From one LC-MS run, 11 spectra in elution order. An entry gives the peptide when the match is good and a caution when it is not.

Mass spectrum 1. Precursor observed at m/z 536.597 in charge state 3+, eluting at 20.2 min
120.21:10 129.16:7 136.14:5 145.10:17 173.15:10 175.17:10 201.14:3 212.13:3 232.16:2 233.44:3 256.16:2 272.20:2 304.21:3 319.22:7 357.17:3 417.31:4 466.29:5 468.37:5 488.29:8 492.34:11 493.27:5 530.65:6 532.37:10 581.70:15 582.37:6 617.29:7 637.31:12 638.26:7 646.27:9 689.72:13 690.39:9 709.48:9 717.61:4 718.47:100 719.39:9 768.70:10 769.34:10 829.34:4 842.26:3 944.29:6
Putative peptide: ATGSEVQRGDDGIFR - confident, 99%
Assigned peaks:
* 120.21 = imm(F)
* 145.10 = a2
* 173.15 = b2
* 175.17 = y1
* 212.13 = b3-18
* 417.31 = y3-18
* 468.37 = y8^2
* 492.34 = y4
* 493.27 = y4 isotope
* 532.37 = y9^2
* 581.70 = y10^2
* 637.31 = y11-18^2
* 646.27 = y11^2
* 689.72 = y12^2
* 717.61 = b14^2
* 718.47 = y13^2
* 769.34 = y14^2
* 829.34 = b8

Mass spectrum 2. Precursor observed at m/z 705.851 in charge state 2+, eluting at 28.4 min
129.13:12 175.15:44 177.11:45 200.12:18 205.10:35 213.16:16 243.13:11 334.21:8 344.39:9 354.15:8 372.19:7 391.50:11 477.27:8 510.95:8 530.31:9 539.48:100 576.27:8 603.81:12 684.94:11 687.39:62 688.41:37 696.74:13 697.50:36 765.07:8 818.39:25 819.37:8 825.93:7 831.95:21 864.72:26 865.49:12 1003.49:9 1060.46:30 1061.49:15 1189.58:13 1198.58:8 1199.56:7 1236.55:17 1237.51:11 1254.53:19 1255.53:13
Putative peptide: GFEGGQMPLYRR - fairly confident, 90%
Assigned peaks:
* 175.15 = y1
* 177.11 = a2
* 205.10 = b2
* 334.21 = b3
* 477.27 = y3-17
* 510.95 = y8^2
* 539.48 = y9^2
* 576.27 = b6
* 603.81 = y10^2
* 687.39 = y5-17
* 696.74 = precursor-18^2
* 818.39 = y6-17
* 819.37 = y6-17 isotope
* 1003.49 = y8-17
* 1060.46 = y9-17
* 1061.49 = y9-17 isotope
* 1189.58 = y10-17
* 1236.55 = b11
* 1237.51 = b11 isotope

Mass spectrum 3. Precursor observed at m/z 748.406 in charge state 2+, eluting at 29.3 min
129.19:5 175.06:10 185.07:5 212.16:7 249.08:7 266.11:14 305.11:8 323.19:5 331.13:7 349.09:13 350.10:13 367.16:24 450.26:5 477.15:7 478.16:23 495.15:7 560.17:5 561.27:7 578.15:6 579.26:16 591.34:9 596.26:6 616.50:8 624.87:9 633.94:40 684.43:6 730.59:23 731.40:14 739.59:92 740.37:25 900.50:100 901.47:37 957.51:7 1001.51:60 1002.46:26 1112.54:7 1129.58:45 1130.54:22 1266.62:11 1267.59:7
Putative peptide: QTHQTPVIMLTAR - confident, 99%
Assigned peaks:
* 175.06 = y1
* 212.16 = b2-18
* 349.09 = b3-18
* 350.10 = b3-17
* 367.16 = b3
* 477.15 = b4-18
* 478.16 = b4-17
* 495.15 = b4
* 578.15 = b5-18
* 579.26 = b5-17
* 591.34 = y5
* 596.26 = b5
* 624.87 = y11-18^2
* 633.94 = y11^2
* 684.43 = y12^2
* 739.59 = precursor-18^2
* 900.50 = y8
* 901.47 = y8 isotope
* 1001.51 = y9
* 1002.46 = y9 isotope
* 1112.54 = y10-17
* 1129.58 = y10
* 1130.54 = y10 isotope
* 1266.62 = y11
* 1267.59 = y11 isotope

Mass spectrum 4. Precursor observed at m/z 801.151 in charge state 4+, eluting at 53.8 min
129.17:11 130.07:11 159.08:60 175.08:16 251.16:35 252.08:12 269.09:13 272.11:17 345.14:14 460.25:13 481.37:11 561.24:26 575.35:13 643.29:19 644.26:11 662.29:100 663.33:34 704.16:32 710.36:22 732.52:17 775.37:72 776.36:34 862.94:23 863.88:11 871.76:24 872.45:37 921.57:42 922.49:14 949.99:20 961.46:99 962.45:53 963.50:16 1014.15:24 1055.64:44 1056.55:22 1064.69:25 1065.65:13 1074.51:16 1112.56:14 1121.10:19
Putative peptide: LHYQTPNKSEQEGTEVGQTLWLTTDVAR - confident, 99%
Assigned peaks:
* 159.08 = imm(W)
* 175.08 = y1
* 251.16 = b2
* 272.11 = b4^2 or y5-18^2
* 345.14 = y3
* 460.25 = y4
* 481.37 = y8^2
* 561.24 = y5
* 643.29 = b5
* 662.29 = y6
* 663.33 = y6 isotope
* 710.36 = b19^3
* 775.37 = y7
* 776.36 = y7 isotope
* 862.94 = b15-18^2
* 871.76 = b15^2
* 921.57 = b16^2
* 949.99 = b17^2
* 961.46 = y8
* 962.45 = y8 isotope
* 1014.15 = b18^2
* 1055.64 = b19-18^2
* 1064.69 = b19^2
* 1074.51 = y9
* 1121.10 = b20^2

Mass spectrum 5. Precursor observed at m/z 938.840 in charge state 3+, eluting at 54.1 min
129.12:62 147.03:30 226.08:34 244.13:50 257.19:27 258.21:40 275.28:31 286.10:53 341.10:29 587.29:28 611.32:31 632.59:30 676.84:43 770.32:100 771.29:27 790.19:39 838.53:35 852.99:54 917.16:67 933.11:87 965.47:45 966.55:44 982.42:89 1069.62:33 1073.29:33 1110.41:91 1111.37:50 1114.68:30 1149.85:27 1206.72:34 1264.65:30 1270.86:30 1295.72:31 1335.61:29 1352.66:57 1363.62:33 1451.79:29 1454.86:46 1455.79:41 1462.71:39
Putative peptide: NAREGIEPDQPGVVGPIKQIEALQQK - fairly confident, 90%
Assigned peaks:
* 147.03 = y1
* 257.19 = y2-18
* 275.28 = y2
* 587.29 = y5
* 632.59 = b12^2
* 676.84 = y12^2
* 770.32 = b7
* 771.29 = b7 isotope
* 852.99 = y16^2
* 917.16 = y17^2
* 933.11 = precursor-18^3
* 982.42 = b9
* 1110.41 = b10
* 1111.37 = b10 isotope
* 1114.68 = b21^2
* 1149.85 = b22^2
* 1206.72 = b23^2
* 1264.65 = b12
* 1270.86 = b24^2
* 1295.72 = y11
* 1335.61 = a13 or y12-17
* 1352.66 = y12
* 1363.62 = b13
* 1451.79 = y13
* 1462.71 = b14

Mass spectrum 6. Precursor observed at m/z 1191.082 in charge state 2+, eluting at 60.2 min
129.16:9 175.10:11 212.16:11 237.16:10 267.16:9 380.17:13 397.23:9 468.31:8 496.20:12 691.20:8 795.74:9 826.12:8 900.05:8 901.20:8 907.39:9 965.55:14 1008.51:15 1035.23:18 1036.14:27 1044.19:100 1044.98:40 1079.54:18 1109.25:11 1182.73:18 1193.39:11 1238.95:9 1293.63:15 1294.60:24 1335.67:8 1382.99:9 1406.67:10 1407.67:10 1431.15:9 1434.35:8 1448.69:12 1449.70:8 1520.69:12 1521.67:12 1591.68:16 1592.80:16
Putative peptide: YMPNGGAVANITLATSESWRDK - fairly confident, 90%
Assigned peaks:
* 129.16 = y1-18
* 267.16 = a2
* 691.20 = b7 or y5
* 907.39 = y7
* 1008.51 = y8
* 1035.23 = y20-18^2
* 1044.19 = y20^2
* 1079.54 = y9
* 1293.63 = y11
* 1406.67 = y12
* 1407.67 = y12 isotope
* 1520.69 = y13
* 1521.67 = y13 isotope
* 1591.68 = y14
* 1592.80 = y14 isotope

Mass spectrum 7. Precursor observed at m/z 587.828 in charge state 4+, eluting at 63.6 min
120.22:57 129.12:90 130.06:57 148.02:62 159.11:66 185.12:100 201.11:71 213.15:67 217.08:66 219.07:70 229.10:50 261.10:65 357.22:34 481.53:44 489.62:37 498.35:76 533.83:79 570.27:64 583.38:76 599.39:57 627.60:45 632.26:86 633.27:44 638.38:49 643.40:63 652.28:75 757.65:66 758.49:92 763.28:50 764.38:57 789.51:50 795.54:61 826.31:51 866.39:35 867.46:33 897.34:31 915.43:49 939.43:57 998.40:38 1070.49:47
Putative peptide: LAALRDEGIMLVASGNVVHNLR - fairly confident, 90%
Assigned peaks:
* 185.12 = b2
* 638.38 = y5
* 826.31 = b8
* 939.43 = b9
* 1070.49 = b10

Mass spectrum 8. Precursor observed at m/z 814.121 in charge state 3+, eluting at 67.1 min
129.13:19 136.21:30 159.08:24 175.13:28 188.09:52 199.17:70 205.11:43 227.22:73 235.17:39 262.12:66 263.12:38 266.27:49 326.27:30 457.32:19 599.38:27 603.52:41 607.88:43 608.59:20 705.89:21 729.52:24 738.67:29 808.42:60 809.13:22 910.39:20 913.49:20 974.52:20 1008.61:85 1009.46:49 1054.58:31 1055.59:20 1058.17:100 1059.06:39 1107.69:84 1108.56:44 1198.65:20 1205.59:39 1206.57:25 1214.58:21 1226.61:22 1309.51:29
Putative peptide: RNSGLASQVISLPPFQVDLSRR - tentative, 45% / RNSGLASQVISIPPFQVDLSRR - tentative, 45%
Assigned peaks for the first candidate:
* 129.13 = a1
* 136.21 = b2^2
* 175.13 = y1
* 266.27 = y4^2
* 457.32 = b9^2
* 599.38 = b6
* 607.88 = y10^2
* 808.42 = precursor-18^3
* 913.49 = b9
* 1008.61 = b10-18
* 1009.46 = b10-18 isotope
* 1214.58 = y10
* 1226.61 = b12

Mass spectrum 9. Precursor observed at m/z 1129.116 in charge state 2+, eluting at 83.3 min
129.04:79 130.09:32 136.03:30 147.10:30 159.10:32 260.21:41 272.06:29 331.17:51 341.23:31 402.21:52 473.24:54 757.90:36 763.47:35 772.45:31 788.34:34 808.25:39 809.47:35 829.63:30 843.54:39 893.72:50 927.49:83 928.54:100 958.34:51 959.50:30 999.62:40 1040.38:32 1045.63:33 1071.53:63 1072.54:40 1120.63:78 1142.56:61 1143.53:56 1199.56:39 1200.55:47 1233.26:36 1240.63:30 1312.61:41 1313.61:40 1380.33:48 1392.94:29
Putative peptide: RLMEEEGILAGISSGAAVAAALK - confident, 99%
Assigned peaks:
* 129.04 = a1
* 147.10 = y1
* 260.21 = y2
* 331.17 = y3
* 402.21 = y4
* 473.24 = y5
* 772.45 = b15^2
* 788.34 = b6
* 843.54 = b17^2
* 958.34 = b8
* 959.50 = b8 isotope
* 999.62 = b21^2
* 1071.53 = b9
* 1072.54 = b9 isotope
* 1142.56 = b10
* 1199.56 = b11
* 1312.61 = b12
* 1313.61 = b12 isotope

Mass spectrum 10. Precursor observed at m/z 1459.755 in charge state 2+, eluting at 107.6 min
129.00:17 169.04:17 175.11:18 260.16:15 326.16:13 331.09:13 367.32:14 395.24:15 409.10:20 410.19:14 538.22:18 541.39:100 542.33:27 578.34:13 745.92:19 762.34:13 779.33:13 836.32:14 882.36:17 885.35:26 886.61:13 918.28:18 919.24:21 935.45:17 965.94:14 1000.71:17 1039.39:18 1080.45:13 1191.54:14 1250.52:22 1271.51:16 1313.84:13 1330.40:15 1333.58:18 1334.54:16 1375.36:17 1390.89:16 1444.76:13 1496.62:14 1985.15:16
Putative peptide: NFFEQLGVPTHLSDYGLDGSSIPALLK - fairly confident, 90%
Assigned peaks:
* 129.00 = y1-18
* 260.16 = y2
* 409.10 = b3
* 538.22 = b4
* 541.39 = y5
* 542.33 = y5 isotope
* 762.34 = b6-17
* 779.33 = b6
* 836.32 = b7
* 885.35 = y9
* 918.28 = b8-17
* 935.45 = b8
* 1000.71 = y10
* 1191.54 = y23^2
* 1330.40 = b25^2
* 1333.58 = y13
* 1334.54 = y13 isotope

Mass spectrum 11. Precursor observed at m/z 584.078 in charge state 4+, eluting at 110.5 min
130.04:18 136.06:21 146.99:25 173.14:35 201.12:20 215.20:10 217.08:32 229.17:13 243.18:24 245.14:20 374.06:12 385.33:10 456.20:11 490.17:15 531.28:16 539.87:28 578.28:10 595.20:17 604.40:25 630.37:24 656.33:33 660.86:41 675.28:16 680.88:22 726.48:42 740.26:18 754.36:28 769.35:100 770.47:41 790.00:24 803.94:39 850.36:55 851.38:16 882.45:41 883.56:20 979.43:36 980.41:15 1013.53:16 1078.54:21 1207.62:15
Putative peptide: TVVREAIIMLEVEGYVEVRK - confident, 99%
Assigned peaks:
* 130.04 = y1-17
* 136.06 = imm(Y)
* 146.99 = y1
* 173.14 = a2
* 201.12 = b2
* 385.33 = b7^2
* 456.20 = b4
* 490.17 = y8^2
* 531.28 = y4
* 539.87 = y9^2
* 595.20 = y10-18^2
* 604.40 = y10^2
* 630.37 = y5
* 656.33 = b6
* 660.86 = y11^2
* 726.48 = y12^2
* 769.35 = b7
* 770.47 = b7 isotope
* 850.36 = y7
* 851.38 = y7 isotope
* 882.45 = b8
* 883.56 = b8 isotope
* 979.43 = y8
* 980.41 = y8 isotope
* 1013.53 = b9
* 1078.54 = y9
* 1207.62 = y10

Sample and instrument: The digest was prepared with trypsin. The instrument was Orbitrap Fusion, and the fragmentation method was HCD. Fragments were measured at unit resolution, so match them within 0.5 m/z.